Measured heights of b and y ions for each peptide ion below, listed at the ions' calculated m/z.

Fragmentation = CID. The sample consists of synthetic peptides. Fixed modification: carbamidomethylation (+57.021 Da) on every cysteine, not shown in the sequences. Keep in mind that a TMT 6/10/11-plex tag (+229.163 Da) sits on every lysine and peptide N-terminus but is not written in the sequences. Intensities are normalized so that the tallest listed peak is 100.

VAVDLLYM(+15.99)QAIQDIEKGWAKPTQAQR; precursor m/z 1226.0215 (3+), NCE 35
614.371 33 [b4]
700.374 25 [y6]
727.455 8 [b5]
840.539 25 [b6]
865.017 25 [y11^2+]
986.081 100 [y13^2+]
1003.603 8 [b7]
1043.594 8 [y14^2+]
1107.623 8 [y15^2+]
1128.669 17 [y8]
1153.148 33 [b16^2+]
1164.165 17 [y16^2+]
1181.658 17 [b17^2+]
1199.684 33 [y17^2+]
1337.231 17 [y19^2+]
1371.769 17 [y10]
1418.763 25 [y20^2+]
1488.845 42 [b20^2+]
1531.847 50 [y22^2+]
1589.360 25 [y23^2+]
1638.894 8 [y24^2+]
1674.413 25 [y25^2+]
1705.903 17 [b13]
1729.027 25 [y11]
1751.473 17 [b25^2+]

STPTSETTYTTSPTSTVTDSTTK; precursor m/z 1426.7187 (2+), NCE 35
418.250 5 [b2]
477.323 7 [y2]
578.371 6 [y3]
616.350 4 [b4]
665.403 81 [y4]
703.382 9 [b5]
780.430 12 [y5]
832.425 26 [b6]
881.478 31 [y6]
933.473 19 [b7]
980.546 14 [y7]
1034.520 25 [b8]
1081.594 14 [y8]
1168.626 16 [y9]
1169.571 17 [y20^2+]
1197.584 39 [b9]
1218.097 4 [y21^2+]
1268.621 1 [y22^2+]
1269.674 7 [y10]
1298.631 28 [b10]
1366.726 100 [y11]
1399.679 19 [b11]
1453.758 41 [y12]
1486.711 27 [b12]
1554.806 35 [y13]
1583.764 2 [b13]
1655.854 51 [y14]
1684.812 5 [b14]
1771.844 4 [b15]
1818.917 19 [y15]
1872.891 5 [b16]
1919.965 12 [y16]
1971.960 7 [b17]

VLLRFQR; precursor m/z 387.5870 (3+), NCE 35
175.119 28 [y1]
225.627 9 [y3^2+]
303.178 20 [y2]
303.677 4 [y4^2+]
329.239 40 [b1]
356.258 75 [b4^2+]
360.219 5 [y5^2+]
416.761 19 [y6^2+]
429.792 16 [b5^2+]
442.323 96 [b2]
450.246 73 [y3]
493.821 100 [b6^2+]
555.407 28 [b3]

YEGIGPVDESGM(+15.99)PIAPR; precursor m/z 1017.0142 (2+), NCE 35
343.209 2 [y3]
393.234 10 [b1]
522.276 40 [b2]
553.346 16 [y5]
579.298 30 [b3]
692.382 54 [b4]
700.381 1 [y6]
749.403 27 [b5]
757.403 3 [y7]
844.435 10 [y8]
846.456 2 [b6]
945.524 13 [b7]
973.477 54 [y9]
1060.551 100 [b8]
1088.504 6 [y10]
1189.594 18 [b9]
1276.626 4 [b10]
1284.625 12 [y12]
1333.647 4 [b11]
1341.647 30 [y13]
1454.731 2 [y14]
1480.683 9 [b12]
1511.752 16 [y15]
1577.735 6 [b13]
1640.795 5 [y16]
1690.820 3 [b14]
1761.857 5 [b15]

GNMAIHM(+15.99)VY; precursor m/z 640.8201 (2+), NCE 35
427.231 37 [b6^2+]
500.749 100 [b7^2+]
532.275 1 [b3]
550.283 92 [b8^2+]
565.244 13 [y4]
603.312 7 [b4]
678.328 1 [y5]
716.396 29 [b5]
853.455 16 [b6]

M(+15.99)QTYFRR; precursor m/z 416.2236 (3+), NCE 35
175.119 62 [y1]
239.648 5 [y3^2+]
321.180 25 [y4^2+]
331.220 20 [y2]
371.703 20 [y5^2+]
377.206 32 [b1]
435.733 18 [y6^2+]
478.288 35 [y3]
505.264 65 [b2]
536.776 100 [b6^2+]
606.312 22 [b3]
641.352 18 [y4]
742.399 5 [y5]
769.375 5 [b4]